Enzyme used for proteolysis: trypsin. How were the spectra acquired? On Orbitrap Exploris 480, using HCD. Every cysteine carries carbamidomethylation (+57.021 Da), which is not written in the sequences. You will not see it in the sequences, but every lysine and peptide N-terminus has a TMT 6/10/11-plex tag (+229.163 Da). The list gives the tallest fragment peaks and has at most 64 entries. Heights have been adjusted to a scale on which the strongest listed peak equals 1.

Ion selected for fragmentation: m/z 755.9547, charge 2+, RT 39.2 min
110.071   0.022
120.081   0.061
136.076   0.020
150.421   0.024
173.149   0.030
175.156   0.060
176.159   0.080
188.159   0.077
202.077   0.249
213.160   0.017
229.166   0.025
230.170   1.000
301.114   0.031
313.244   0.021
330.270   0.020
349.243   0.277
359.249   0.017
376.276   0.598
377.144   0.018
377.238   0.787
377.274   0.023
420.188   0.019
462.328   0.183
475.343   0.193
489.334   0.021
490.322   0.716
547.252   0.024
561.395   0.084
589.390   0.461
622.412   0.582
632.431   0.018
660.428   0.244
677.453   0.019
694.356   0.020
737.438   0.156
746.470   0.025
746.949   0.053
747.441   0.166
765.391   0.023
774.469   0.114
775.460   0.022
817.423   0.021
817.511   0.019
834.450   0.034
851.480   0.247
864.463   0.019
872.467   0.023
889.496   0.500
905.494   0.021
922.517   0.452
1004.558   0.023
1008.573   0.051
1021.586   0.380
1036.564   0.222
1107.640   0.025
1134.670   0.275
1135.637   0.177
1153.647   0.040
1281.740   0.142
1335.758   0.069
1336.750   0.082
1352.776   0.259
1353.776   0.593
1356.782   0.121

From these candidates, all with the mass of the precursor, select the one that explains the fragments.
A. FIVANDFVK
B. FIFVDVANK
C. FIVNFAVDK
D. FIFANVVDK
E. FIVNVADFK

Final answer: A, FIVANDFVK. Matches among the b and y ions: 16 for A, 9 for B, 8 for C, 6 for D and 8 for E.

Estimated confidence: confident, 99%
Identified fragments: Imm-F = 120.081; internal IV = 213.160; tag ion = 230.170; internal AND = 301.114; a1 = 349.243; y1-NH3 = 359.249; y1 = 376.276; internal NDF = 377.144; b1 = 377.238; a2 = 462.328; y2 = 475.343; b2 = 490.322; a3 = 561.395; b3 = 589.390; y3 = 622.412; a4 = 632.431; b4 = 660.428; y4 = 737.438; a5 = 746.470; precursor-H2O++ = 746.949; precursor-NH3++ = 747.441; b5 = 774.469; y5-NH3 = 834.450; y5 = 851.480; b6-NH3 = 872.467; b6 = 889.496; y6-NH3 = 905.494; y6 = 922.517; y7-NH3 = 1004.558; a7 = 1008.573; y7 = 1021.586; b7 = 1036.564; a8 = 1107.640; y8 = 1134.670; b8 = 1135.637